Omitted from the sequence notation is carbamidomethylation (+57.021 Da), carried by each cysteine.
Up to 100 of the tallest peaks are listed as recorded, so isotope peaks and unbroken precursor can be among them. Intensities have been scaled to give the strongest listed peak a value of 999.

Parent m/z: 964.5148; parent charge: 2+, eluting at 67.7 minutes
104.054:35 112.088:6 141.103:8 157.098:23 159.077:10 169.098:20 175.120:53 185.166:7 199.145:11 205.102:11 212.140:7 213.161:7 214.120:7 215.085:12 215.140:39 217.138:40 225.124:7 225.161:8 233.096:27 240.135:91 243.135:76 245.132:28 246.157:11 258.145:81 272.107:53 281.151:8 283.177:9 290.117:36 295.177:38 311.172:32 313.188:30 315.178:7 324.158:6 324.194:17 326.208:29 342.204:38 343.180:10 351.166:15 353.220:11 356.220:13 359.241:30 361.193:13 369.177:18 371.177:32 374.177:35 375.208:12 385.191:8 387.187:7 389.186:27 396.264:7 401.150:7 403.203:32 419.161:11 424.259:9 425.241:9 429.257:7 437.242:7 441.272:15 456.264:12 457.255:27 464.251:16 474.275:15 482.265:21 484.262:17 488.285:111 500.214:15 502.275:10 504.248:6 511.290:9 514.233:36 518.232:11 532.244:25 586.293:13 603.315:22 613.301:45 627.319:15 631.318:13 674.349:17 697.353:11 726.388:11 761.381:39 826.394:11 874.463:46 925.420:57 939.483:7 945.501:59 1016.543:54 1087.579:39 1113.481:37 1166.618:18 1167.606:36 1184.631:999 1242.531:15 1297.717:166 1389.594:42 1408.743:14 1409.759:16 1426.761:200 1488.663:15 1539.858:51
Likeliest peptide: VGTMIELPAAALSADEIAR - firm, 99%
PTMs: none
Elemental formula: C83H142N22O28S
Theoretical neutral mass: 1927.0085 Da
Share of listed intensity explained: 75%
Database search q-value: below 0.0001
Measured neutral mass: 1927.015 Da
Residues whose order the peaks leave open: V1-G2
Ions assigned: 104.054 M immonium, 112.088 R-NH3 immonium, 141.103 PA-CO internal, 157.098 b(2), 159.077 GT internal, 169.098 PA internal, 175.120 y(1), 205.102 TM-CO internal, 214.120 AAA internal, 215.085 TM-H2O internal, 217.138 MI-CO internal, 233.096 TM internal, 240.135 b(3)-H2O, 245.132 MI internal, 246.157 y(2), 258.145 b(3), 272.107 GTM-H2O internal, 290.117 GTM internal, 311.172 PAAA internal, 353.220 LPAA internal, 356.220 IEL internal, 359.241 y(3), 361.193 a(4), 371.177 b(4)-H2O, 374.177 MIE internal, 387.187 LSAD internal, 389.186 b(4), 403.203 GTMI internal, 424.259 PAAAL internal, 464.251 y(9)-H2O(2+), 474.275 a(5), 484.262 b(5)-H2O, 488.285 y(4), 502.275 b(5), 511.290 PAAALS internal, 603.315 y(5), 613.301 b(6)-H2O, 631.318 b(6), 674.349 y(6), 726.388 b(7)-H2O, 761.381 y(7), 874.463 y(8), 945.501 y(9), 1016.543 y(10), 1087.579 y(11), 1166.618 y(12)-H2O, 1167.606 y(12)-NH3, 1184.631 y(12), 1297.717 y(13), 1408.743 y(14)-H2O, 1426.761 y(14)
Apparently also in the isolation window: EIVVVFEGMPSYGGMTGR [z=2] - 243.135 b(2), 342.204 b(3), 441.272 b(4), 925.420 y(9), 1113.481 y(11), 1242.531 y(12), 1389.594 y(13), 1488.663 y(14)

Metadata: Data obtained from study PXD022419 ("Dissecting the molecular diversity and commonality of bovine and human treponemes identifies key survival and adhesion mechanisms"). Sample conditions: material: cell pellet. The enzyme used for digestion was trypsin. Source instrument: Q Exactive.